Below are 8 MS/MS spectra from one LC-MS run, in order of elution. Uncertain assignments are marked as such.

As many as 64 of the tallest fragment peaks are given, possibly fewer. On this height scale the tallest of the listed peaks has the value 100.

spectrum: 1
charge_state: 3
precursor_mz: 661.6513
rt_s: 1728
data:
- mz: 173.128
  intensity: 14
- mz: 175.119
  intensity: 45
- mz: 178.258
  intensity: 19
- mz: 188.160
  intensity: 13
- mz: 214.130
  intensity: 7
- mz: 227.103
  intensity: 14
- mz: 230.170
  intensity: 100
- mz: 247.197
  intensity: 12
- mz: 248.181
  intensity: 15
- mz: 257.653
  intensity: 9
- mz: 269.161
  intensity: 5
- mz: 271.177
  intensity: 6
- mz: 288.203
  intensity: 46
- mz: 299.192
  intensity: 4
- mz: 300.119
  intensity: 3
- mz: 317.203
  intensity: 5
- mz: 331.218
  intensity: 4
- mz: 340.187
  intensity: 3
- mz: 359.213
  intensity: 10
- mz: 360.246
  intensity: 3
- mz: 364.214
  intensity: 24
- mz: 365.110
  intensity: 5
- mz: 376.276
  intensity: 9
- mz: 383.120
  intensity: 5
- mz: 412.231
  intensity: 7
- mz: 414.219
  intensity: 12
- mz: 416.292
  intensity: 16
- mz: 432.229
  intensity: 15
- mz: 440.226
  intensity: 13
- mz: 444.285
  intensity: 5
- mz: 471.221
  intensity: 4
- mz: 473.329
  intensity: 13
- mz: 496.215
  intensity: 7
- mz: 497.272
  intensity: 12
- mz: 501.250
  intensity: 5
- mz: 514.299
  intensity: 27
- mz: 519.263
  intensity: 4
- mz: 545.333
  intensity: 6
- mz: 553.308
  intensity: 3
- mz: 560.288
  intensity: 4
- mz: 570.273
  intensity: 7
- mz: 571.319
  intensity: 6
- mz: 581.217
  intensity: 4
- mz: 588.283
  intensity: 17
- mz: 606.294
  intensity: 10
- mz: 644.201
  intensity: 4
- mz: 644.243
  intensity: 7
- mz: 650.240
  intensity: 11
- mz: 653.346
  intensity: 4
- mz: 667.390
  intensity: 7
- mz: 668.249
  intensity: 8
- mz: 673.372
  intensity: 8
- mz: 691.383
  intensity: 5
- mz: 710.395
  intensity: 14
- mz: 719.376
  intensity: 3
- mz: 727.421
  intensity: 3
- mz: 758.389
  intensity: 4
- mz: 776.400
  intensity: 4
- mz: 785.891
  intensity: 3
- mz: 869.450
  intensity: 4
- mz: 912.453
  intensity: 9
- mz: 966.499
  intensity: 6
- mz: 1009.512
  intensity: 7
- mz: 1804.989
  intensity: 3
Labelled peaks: 175.119 y1 +R | 288.203 y2 +L | 514.299 y4 +PE | 257.653 y4++ | 727.421 y6 +GR | 364.214 y6++ | 317.203 b1 +[+229.1629]-S | 432.229 b2 +D | 519.263 b3 +S | 606.294 b4 +S | 719.376 b5 +L | 776.400 b6 +G | 271.177 y2-NH3 | 497.272 y4-NH3 | 710.395 y6-NH3 | 912.453 y8-NH3 | 1009.512 y9-NH3 | 414.219 b2-H2O | 501.250 b3-H2O | 588.283 b4-H2O | 758.389 b6-H2O | 691.383 a5 | 214.130 internal GR | 227.103 internal PE | 300.119 internal PSD | 340.187 internal PEL | 440.226 internal GRPE | 230.170 intact tag
Best candidate: [+229.1629]-SDSSLGT[+79.9663]PSDGRPELR (prob. 0.98)

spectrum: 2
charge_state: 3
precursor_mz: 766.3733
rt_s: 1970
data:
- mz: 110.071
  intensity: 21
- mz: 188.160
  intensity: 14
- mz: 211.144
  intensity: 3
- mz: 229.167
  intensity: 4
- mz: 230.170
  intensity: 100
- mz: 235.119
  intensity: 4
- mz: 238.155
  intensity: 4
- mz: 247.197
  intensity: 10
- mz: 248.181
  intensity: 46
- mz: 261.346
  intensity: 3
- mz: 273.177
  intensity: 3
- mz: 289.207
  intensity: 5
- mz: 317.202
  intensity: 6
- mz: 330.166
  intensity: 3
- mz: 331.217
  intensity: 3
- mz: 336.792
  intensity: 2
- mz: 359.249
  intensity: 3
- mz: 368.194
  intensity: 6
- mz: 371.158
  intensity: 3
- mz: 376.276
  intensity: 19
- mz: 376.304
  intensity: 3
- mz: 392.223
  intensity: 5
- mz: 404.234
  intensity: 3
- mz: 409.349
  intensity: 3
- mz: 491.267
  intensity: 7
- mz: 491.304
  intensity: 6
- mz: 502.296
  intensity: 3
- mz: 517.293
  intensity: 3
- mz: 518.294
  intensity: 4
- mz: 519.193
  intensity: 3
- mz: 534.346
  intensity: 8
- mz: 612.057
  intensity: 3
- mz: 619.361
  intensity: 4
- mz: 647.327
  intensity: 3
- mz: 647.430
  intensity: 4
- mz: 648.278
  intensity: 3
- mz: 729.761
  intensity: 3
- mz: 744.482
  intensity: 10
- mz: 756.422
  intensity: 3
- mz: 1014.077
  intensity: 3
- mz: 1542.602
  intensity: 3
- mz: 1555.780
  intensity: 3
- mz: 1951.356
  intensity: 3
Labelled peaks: 376.276 y1 +K[+229.1629] | 534.346 y3 +SA | 647.430 y4 +L | 744.482 y5 +P | 317.202 b1 +[+229.1629]-S | 404.234 b2 +S | 491.267 b3 +S | 359.249 y1-NH3 | 289.207 a1 | 230.170 intact tag
Best candidate: [+229.1629]-SSSSS[+79.9663]QES[+79.9663]LNRPLSAK[+229.1629] with an M+1 precursor (prob. 0.45); alternatively [+229.1629]-SSSS[+79.9663]SQES[+79.9663]LNRPLSAK[+229.1629] with an M+1 precursor (prob. 0.40); alternatively another sequence or form (prob. 0.15)
Same sequence; the site is what is uncertain.

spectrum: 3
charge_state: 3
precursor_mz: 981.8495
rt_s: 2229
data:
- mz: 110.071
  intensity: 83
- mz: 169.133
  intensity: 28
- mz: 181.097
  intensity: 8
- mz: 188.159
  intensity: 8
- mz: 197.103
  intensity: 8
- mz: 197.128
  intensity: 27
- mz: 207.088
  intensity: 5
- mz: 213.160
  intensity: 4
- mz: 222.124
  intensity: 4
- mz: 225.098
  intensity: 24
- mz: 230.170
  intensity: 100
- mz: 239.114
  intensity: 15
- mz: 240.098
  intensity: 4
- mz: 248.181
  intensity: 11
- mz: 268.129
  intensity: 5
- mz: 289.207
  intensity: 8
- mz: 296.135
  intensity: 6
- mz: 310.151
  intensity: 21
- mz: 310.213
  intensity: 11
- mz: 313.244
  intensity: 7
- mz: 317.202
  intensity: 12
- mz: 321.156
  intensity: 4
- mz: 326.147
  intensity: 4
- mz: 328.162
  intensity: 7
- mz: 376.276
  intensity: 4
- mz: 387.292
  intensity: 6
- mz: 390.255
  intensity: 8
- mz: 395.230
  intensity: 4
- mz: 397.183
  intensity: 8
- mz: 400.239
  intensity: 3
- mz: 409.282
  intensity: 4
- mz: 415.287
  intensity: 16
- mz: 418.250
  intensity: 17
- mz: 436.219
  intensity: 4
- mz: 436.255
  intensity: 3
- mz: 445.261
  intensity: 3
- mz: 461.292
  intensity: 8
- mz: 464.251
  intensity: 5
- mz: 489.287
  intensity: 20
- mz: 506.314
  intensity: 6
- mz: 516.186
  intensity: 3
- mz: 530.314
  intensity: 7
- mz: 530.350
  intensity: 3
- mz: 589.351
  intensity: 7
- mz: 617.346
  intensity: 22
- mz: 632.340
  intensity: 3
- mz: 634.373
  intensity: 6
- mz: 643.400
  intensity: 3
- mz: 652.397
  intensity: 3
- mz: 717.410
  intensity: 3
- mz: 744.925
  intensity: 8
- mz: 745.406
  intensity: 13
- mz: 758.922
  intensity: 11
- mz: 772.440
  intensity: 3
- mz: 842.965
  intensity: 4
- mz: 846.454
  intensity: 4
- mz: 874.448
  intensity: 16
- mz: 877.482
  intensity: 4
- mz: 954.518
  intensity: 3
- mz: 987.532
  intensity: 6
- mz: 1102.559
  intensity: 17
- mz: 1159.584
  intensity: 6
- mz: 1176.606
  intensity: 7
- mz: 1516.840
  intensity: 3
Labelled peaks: 328.162 y3 +HTA | 317.202 b1 +[+229.1629]-S | 418.250 b2 +T | 489.287 b3 +A | 617.346 b4 +Q | 745.406 b5 +Q | 874.448 b6 +E | 987.532 b7 +L | 1102.559 b8 +D | 1159.584 b9 +G | 1516.840 b10 +K[+229.1629] | 758.922 b10++ | 842.965 b12++ +PA | 310.151 y3-H2O | 397.183 y4-H2O | 400.239 b2-H2O | 877.482 b13-H3PO4++ | 289.207 a1 | 390.255 a2 | 461.292 a3 | 589.351 a4 | 717.410 a5 | 846.454 a6 | 169.133 internal PV-CO | 197.103 internal SH-CO | 197.128 internal PV | 207.088 internal SH-H2O | 213.160 internal VI | 225.098 internal SH | 239.114 internal HT | 296.135 internal ASH | 310.213 internal PVI | 326.147 internal SHT | 387.292 internal GK[+229.1629]-CO | 395.230 internal PTPV | 409.282 internal PVIV | 415.287 internal GK[+229.1629] | 530.314 internal DGK[+229.1629] | 643.400 internal LDGK[+229.1629] | 110.071 imm H | 230.170 intact tag
Best candidate: [+229.1629]-STAQQELDGK[+229.1629]PAS[+79.9663]PTPVIVASHTA (prob. 0.55); alternatively [+229.1629]-STAQQELDGK[+229.1629]PASPT[+79.9663]PVIVASHTA (prob. 0.30); alternatively [+229.1629]-STAQQELDGK[+229.1629]PASPTPVIVAS[+79.9663]HTA (prob. 0.15)
Same sequence; the site is what is uncertain.

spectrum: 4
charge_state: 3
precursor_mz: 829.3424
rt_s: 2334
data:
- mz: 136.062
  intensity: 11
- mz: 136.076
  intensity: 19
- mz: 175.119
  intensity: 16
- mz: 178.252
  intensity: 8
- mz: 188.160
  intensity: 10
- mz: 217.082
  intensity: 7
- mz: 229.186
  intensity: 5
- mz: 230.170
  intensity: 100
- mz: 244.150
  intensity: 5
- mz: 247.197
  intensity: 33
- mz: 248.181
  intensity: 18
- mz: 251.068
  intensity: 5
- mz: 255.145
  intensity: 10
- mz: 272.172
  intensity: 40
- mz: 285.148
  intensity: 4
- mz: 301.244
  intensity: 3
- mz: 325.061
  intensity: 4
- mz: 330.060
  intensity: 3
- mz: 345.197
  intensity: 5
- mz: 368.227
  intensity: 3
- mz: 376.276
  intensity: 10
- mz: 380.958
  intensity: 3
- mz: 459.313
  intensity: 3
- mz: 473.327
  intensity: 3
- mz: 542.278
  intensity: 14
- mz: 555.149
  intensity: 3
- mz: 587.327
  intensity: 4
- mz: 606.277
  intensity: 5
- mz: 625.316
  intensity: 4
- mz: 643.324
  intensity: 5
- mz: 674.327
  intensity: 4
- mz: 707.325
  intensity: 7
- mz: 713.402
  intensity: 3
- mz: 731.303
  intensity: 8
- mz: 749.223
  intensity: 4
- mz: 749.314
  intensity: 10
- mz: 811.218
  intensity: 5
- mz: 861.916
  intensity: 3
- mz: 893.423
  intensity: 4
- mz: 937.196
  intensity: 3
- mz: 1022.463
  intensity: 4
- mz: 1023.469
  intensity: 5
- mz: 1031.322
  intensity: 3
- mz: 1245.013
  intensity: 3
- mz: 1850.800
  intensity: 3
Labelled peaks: 175.119 y1 +R | 272.172 y2 +P | 674.327 y5 +SWE | 606.277 b4 | 707.325 b5 +T | 255.145 y2-NH3 | 285.148 y4-H2O++ | 542.278 b4-CH4SO | 643.324 b5-CH4SO | 136.076 imm Y | 230.170 intact tag
Best candidate: [+229.1629]-GM[+15.9949]GDTY[+79.9663]SEVSENSESWEPR with an M+1 precursor (prob. 0.30); alternatively [+229.1629]-GM[+15.9949]GDTYSEVSENS[+79.9663]ESWEPR with an M+1 precursor (prob. 0.25); alternatively [+229.1629]-GM[+15.9949]GDTYSEVS[+79.9663]ENSESWEPR with an M+1 precursor (prob. 0.20); alternatively [+229.1629]-GM[+15.9949]GDTYS[+79.9663]EVSENSESWEPR with an M+1 precursor (prob. 0.15); alternatively another sequence or form (prob. 0.10)
Same sequence; the site is what is uncertain.

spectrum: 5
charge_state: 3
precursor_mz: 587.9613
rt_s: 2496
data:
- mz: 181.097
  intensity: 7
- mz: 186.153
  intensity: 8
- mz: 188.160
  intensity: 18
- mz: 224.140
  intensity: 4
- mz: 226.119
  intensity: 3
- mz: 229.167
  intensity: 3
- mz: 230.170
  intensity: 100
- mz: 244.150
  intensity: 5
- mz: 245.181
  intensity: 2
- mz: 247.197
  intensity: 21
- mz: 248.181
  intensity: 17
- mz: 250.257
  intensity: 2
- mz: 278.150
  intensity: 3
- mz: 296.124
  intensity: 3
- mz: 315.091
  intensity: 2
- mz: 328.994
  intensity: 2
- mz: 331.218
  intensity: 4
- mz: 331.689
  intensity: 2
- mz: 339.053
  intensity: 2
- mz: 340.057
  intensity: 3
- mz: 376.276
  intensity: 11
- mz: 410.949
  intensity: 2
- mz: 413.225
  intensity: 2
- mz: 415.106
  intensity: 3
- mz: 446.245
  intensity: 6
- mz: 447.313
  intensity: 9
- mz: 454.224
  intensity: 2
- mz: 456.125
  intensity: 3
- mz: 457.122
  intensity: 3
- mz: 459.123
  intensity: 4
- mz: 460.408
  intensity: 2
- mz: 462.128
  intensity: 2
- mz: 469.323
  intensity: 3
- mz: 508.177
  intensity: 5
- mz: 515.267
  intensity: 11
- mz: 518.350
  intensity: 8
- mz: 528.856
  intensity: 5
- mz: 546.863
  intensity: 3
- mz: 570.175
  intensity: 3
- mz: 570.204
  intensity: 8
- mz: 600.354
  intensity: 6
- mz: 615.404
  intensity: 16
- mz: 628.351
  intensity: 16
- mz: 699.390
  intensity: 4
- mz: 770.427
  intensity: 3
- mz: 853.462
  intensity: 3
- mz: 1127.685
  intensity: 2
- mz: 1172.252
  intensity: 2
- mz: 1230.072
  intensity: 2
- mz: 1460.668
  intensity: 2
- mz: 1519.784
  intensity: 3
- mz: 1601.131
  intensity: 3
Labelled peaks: 376.276 y1 +K[+229.1629] | 447.313 y2 +A | 518.350 y3 +A | 615.404 y4 +P | 331.218 b1 +[+229.1629]-T | 446.245 b2 +D | 515.267 b3-H3PO4 | 628.351 b4-H3PO4 | 699.390 b5-H3PO4 | 770.427 b6-H3PO4 | 230.170 intact tag
Best candidate: [+229.1629]-TDS[+79.9663]LAAT[+79.9663]PPAAK[+229.1629] with an M+1 precursor (prob. 0.99)

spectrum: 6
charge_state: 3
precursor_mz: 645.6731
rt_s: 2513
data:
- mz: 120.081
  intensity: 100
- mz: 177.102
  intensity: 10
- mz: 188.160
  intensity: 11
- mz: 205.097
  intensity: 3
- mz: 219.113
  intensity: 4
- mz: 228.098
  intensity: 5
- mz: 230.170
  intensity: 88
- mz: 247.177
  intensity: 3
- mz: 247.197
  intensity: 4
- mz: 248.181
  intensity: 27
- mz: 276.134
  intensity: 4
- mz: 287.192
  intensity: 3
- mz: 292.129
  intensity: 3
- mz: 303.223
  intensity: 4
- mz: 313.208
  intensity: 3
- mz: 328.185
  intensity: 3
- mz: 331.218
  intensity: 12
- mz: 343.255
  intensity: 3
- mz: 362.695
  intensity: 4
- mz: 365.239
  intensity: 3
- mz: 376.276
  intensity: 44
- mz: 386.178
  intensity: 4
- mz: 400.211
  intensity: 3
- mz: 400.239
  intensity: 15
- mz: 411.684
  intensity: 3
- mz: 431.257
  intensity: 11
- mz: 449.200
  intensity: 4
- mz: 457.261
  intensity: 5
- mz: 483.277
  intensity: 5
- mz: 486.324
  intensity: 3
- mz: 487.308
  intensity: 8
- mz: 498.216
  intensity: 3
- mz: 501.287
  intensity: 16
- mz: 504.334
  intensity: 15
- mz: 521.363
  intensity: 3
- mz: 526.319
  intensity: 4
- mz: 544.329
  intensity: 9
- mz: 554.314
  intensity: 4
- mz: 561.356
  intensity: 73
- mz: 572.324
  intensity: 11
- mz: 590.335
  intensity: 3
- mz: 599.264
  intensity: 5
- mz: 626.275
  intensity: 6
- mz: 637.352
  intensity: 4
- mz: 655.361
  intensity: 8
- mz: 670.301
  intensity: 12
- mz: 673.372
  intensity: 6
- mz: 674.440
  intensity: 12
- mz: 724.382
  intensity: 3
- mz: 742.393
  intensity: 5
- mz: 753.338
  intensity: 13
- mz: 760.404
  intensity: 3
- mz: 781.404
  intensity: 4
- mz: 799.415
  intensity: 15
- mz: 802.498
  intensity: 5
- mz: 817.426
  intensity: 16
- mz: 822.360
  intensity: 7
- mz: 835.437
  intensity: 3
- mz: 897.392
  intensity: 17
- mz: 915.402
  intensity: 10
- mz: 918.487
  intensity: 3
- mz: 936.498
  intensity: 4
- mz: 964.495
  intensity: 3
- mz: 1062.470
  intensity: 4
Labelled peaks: 376.276 y1 +K[+229.1629] | 504.334 y2 +Q | 561.356 y3 +G | 674.440 y4 +I | 802.498 y6 +GA | 331.218 b1 +[+229.1629]-T | 498.216 b2 +S[+79.9663] | 599.264 b3 +T | 670.301 b4 +A | 915.402 b7 +TSG | 1062.470 b8 +F | 486.324 y2-H2O | 487.308 y2-NH3 | 544.329 y3-NH3 | 400.239 b2-H3PO4 | 501.287 b3-H3PO4 | 572.324 b4-H3PO4 | 673.372 b5-H3PO4 | 753.338 b5-H2O | 760.404 b6-H3PO4 | 817.426 b7-H3PO4 | 897.392 b7-H2O | 964.495 b8-H3PO4 | 303.223 a1 | 177.102 internal GF-CO | 205.097 internal GF | 219.113 internal FA | 276.134 internal GFA | 292.129 internal SGF | 120.081 imm F | 230.170 intact tag
Best candidate: [+229.1629]-TS[+79.9663]TATSGFAGAIGQK[+229.1629] (prob. 0.95)

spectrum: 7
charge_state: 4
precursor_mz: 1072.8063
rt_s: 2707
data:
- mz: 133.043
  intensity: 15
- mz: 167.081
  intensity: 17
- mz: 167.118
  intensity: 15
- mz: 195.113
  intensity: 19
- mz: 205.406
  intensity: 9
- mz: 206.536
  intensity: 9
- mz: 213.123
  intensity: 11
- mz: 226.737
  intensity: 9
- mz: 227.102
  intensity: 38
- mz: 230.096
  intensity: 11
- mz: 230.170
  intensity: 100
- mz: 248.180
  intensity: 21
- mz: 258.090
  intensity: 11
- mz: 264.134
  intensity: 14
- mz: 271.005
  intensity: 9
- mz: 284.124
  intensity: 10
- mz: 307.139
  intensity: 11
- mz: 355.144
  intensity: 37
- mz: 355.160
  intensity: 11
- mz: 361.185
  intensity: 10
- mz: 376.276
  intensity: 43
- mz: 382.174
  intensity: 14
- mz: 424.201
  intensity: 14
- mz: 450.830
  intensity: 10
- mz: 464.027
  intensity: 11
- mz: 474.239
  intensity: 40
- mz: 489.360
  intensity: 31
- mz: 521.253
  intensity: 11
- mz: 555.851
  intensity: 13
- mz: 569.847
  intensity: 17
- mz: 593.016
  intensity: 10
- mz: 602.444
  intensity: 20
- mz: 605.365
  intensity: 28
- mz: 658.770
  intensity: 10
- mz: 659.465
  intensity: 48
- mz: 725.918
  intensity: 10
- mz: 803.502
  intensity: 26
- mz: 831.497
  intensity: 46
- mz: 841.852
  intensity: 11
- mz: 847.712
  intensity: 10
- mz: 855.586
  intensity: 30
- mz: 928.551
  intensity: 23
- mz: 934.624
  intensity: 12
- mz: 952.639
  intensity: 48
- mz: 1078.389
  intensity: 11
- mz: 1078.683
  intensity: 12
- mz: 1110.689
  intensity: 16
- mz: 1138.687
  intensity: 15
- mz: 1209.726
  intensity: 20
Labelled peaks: 376.276 y1 +K[+229.1629] | 489.360 y2 +I | 602.444 y3 +L | 659.465 y4 +G | 855.586 y6 +PV | 952.639 y7 +P | 474.239 b2 +[+229.1629]-ED | 831.497 b3 +K[+229.1629] | 928.551 b4 +P | 1138.687 b6 +PL | 569.847 b6++ | 1209.726 b7 +A | 605.365 b7++ | 725.918 b10++ +PSG | 1078.683 y9-H3PO4 | 803.502 a3 | 1110.689 a6 | 167.118 internal PP-CO | 195.113 internal PP | 227.102 internal PE | 230.096 internal PC[+57.0215]-CO | 258.090 internal PC[+57.0215] | 284.124 internal EGP | 355.144 internal PPC[+57.0215] | 355.160 internal PEQ | 133.043 imm C(cam) | 230.170 intact tag
Best candidate: [+229.1629]-EDK[+229.1629]PPLAPSGGTEGPEQPPPPC[+57.0215]PSQTGS[+79.9663]PPVGLIK[+229.1629] with an M+2 precursor (prob. 0.85); alternatively another sequence or form (prob. 0.15)

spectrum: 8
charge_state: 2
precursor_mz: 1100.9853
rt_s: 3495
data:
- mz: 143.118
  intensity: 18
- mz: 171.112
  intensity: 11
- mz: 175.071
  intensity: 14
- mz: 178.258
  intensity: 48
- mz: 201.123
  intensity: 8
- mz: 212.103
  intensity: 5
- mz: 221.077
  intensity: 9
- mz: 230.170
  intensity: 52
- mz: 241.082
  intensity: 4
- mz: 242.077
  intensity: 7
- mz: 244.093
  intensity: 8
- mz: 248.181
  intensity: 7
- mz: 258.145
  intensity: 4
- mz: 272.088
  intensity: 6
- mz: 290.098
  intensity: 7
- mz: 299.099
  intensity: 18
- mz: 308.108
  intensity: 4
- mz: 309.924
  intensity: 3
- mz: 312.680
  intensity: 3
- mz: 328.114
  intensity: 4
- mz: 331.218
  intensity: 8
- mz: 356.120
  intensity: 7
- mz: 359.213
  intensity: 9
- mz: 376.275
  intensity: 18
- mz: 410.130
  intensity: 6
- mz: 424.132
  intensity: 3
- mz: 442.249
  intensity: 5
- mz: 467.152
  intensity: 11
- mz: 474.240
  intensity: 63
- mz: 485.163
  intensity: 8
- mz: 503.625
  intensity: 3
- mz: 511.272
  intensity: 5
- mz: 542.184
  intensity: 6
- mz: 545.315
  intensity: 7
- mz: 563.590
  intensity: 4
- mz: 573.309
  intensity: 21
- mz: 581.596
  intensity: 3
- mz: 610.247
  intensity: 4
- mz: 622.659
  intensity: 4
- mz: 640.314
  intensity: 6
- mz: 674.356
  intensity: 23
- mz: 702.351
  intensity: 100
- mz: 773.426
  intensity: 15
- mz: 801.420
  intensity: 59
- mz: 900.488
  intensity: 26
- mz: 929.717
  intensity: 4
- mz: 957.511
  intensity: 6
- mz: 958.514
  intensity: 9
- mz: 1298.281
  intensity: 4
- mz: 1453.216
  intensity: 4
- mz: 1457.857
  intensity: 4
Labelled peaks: 221.077 y2 +SD | 308.108 y3 +S | 359.213 b1 +[+229.1629]-E | 474.240 b2 +D | 573.309 b3 +V | 702.351 b4 +E | 801.420 b5 +V | 900.488 b6 +V | 957.511 b7 +G | 290.098 y3-H2O | 331.218 a1 | 545.315 a3 | 674.356 a4 | 773.426 a5 | 143.118 internal IG-CO | 171.112 internal IG | 175.071 internal SS | 201.123 internal LS | 244.093 internal GEG | 258.145 internal GLS | 230.170 intact tag
Best candidate: [+229.1629]-EDVEVVGGS[+79.9663]DGEGAIGLSSD (prob. 0.80); alternatively [+229.1629]-EDVEVVGGSDGEGAIGLS[+79.9663]SD (prob. 0.10)
Same sequence; the site is what is uncertain.

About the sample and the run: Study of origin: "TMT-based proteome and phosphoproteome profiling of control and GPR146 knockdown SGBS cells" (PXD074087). Species: Homo sapiens. The study asks how the orphan receptor GPR146 shapes protein abundance and phosphorylation signalling in human SGBS preadipocytes. Control and GPR146 knockdown cells (three replicates each) were multiplexed with TMT6plex and analysed as total proteome input and as TiO2-enriched phosphopeptides, each fractionated by high-pH reversed phase. The protease used was trypsin. Spectra from Orbitrap Fusion Lumos, fragmentation method HCD.